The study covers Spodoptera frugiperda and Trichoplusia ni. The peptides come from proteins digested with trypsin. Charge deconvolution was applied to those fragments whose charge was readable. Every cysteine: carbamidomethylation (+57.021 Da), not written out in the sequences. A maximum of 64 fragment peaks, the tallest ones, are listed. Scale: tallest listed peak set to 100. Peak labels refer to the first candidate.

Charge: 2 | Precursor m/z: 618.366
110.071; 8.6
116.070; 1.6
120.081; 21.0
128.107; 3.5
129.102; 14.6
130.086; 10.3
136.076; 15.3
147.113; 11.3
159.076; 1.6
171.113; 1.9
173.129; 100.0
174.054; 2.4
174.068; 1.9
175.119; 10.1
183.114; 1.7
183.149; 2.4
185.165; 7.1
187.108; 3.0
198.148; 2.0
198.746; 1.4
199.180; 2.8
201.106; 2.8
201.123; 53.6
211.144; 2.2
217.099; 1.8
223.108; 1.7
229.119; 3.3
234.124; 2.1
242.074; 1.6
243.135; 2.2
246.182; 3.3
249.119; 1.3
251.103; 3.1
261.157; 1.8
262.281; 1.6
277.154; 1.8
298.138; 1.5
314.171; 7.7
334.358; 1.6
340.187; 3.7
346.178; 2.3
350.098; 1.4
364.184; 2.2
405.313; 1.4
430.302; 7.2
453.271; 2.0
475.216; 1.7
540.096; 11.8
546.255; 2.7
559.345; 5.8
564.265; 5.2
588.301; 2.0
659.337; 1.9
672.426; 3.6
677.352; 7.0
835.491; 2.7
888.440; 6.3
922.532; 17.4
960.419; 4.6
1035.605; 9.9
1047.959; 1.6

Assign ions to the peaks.
129.102 -> y1-H2O, 130.086 -> y1-NH3, 136.076 -> imm. Y, 147.113 -> y1, 173.129 -> a2, 183.114 -> b2-H2O, 201.123 -> b2, 223.108 -> int SY-CO, 243.135 -> int LE, 246.182 -> y2, 251.103 -> int SY, 277.154 -> int YL, 314.171 -> int LEA, 346.178 -> int ISY-H2O, 364.184 -> int ISY, 430.302 -> y4, 559.345 -> y5, 672.426 -> y6, 835.491 -> y7, 922.532 -> y8, 1035.605 -> y9

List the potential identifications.
  TVISYLEALVK (very high)